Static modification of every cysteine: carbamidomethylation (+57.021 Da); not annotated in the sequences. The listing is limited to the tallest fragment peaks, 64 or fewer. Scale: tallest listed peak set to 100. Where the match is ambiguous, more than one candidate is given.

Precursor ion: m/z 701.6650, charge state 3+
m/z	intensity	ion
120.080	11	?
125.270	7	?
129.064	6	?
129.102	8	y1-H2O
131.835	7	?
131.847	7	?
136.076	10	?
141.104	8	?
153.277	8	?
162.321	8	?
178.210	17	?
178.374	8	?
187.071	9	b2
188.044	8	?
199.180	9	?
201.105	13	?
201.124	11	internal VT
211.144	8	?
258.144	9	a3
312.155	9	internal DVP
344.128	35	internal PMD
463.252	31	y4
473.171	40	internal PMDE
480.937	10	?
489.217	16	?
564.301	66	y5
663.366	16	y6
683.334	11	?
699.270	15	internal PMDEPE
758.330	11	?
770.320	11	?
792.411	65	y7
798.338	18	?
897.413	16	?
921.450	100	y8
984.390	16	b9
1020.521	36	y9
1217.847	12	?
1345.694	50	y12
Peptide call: ADVPMDEPEVVEEVTSTQK
Est. probability: 99%
PTMs: none
Chemical formula: C88H143N21O36S
Theoretical neutral mass: 2101.9725 Da
Matched intensity: 68%
Cleavages seen: 9 of 18
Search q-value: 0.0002
Protein: RNA-binding protein 25 (LOC113492755, A0A7E5VD80)
Location: 292-310
Protein's organism: Trichoplusia ni

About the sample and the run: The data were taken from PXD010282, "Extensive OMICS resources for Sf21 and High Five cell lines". Species listed for the study: Spodoptera frugiperda and Trichoplusia ni. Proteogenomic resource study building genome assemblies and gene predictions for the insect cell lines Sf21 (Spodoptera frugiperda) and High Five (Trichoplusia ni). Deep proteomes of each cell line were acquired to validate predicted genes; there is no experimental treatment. Experimental condition: strain: High Five; material: cells; extract: tryptic peptides, high pH reversed-phase prefractionated; method: MaxQuant Andromeda peak list, HCD FTMS. The digesting enzyme was trypsin. Processing: isotope clusters collapsed and converted to charge 1; other peaks left as measured.